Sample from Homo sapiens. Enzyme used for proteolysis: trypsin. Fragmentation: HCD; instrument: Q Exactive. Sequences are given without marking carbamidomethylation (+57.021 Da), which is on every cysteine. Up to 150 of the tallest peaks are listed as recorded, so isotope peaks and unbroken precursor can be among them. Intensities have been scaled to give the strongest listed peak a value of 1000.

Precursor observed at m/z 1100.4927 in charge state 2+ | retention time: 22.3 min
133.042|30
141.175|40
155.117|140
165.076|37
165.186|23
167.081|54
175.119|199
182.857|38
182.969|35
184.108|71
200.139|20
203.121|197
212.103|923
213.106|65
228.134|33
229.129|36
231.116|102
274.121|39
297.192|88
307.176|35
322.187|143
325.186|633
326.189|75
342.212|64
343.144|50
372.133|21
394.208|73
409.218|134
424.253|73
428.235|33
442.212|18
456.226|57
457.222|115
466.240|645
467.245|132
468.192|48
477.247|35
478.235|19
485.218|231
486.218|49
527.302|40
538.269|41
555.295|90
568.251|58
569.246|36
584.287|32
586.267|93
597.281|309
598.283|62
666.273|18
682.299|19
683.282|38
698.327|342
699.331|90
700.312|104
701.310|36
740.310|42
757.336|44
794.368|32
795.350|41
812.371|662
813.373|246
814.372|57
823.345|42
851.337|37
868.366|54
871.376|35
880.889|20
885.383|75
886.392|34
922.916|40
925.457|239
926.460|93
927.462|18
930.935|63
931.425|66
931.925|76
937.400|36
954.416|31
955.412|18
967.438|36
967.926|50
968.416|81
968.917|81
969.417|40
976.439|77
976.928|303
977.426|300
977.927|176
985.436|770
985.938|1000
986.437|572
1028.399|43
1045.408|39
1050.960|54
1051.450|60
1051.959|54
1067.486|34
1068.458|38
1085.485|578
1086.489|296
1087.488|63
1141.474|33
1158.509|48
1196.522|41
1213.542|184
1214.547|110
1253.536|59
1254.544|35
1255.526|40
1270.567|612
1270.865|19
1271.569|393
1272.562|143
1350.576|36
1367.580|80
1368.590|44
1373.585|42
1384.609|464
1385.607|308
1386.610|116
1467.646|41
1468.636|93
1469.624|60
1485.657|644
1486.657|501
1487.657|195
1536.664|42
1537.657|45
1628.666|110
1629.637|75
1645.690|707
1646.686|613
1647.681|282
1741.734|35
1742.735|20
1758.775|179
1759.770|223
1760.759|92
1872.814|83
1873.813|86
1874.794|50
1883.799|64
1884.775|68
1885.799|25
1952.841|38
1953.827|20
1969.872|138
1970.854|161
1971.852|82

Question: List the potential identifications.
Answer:
1) VMPNLCTNGQCINTMGSFR (almost certain, 99%)

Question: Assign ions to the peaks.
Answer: 133.042 is imm C(cam), 175.119 is y1, 184.108 is PN-CO internal, 200.139 is NL-CO internal, 203.121 is a2, 212.103 is PN internal, 213.106 is PN internal isotope, 228.134 is NL internal, 231.116 is b2, 274.121 is LC internal, 322.187 is y2, 325.186 is PNL internal, 326.189 is PNL internal isotope, 343.144 is MPN internal, 409.218 is y3, 442.212 is b4, 456.226 is MPNL internal, 466.240 is y4, 467.245 is y4 isotope, 485.218 is PNLC internal, 486.218 is PNLC internal isotope, 527.302 is a5, 538.269 is b5-NH3, 555.295 is b5, 586.267 is PNLCT internal, 597.281 is y5, 598.283 is y5 isotope, 698.327 is y6, 699.331 is y6 isotope, 700.312 is PNLCTN internal, 701.310 is PNLCTN internal isotope, 794.368 is y7-H2O, 795.350 is y7-NH3, 812.371 is y7, 813.373 is y7 isotope, 814.372 is y7 2nd isotope, 823.345 is y14²⁺, 871.376 is y15-NH3²⁺, 925.457 is y8, 926.460 is y8 isotope, 927.462 is y8 2nd isotope, 976.439 is y17-H2O²⁺, 976.928 is y17-NH3²⁺, 977.426 is y17-NH3²⁺ isotope, 977.927 is y17-NH3²⁺ 2nd isotope, 985.436 is y17²⁺, 985.938 is y17²⁺ isotope, 986.437 is y17²⁺ 2nd isotope, 1050.960 is y18²⁺, 1068.458 is y9-NH3, 1085.485 is y9, 1086.489 is y9 isotope, 1087.488 is y9 2nd isotope, 1196.522 is y10-NH3, 1213.542 is y10, 1214.547 is y10 isotope, 1253.536 is y11-NH3, 1254.544 is y11-NH3 isotope, 1270.567 is y11, 1271.569 is y11 isotope, 1272.562 is y11 2nd isotope, 1367.580 is y12-NH3, 1368.590 is y12-NH3 isotope, 1384.609 is y12, 1385.607 is y12 isotope, 1386.610 is y12 2nd isotope, 1467.646 is y13-H2O, 1468.636 is y13-NH3, 1485.657 is y13, 1486.657 is y13 isotope, 1487.657 is y13 2nd isotope, 1628.666 is y14-NH3, 1645.690 is y14, 1646.686 is y14 isotope, 1647.681 is y14 2nd isotope, 1741.734 is y15-NH3, 1742.735 is y15-NH3 isotope, 1758.775 is y15, 1759.770 is y15 isotope, 1760.759 is y15 2nd isotope, 1872.814 is y16, 1873.813 is y16 isotope, 1952.841 is y17-NH3, 1969.872 is y17

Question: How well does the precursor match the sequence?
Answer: m/z calculated: 1100.4919. Resulting error: +0.7 ppm.

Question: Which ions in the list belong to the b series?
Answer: b2, b4 and b5.

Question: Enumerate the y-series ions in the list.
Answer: y1, y2, y3, y4, y5, y6, y7, y8, y9, y10, y11, y12, y13, y14, y15, y16, y17 and y18.

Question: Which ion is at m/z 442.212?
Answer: m/z 442.212: b4, the first 4 residues (VMPN), charge 1+.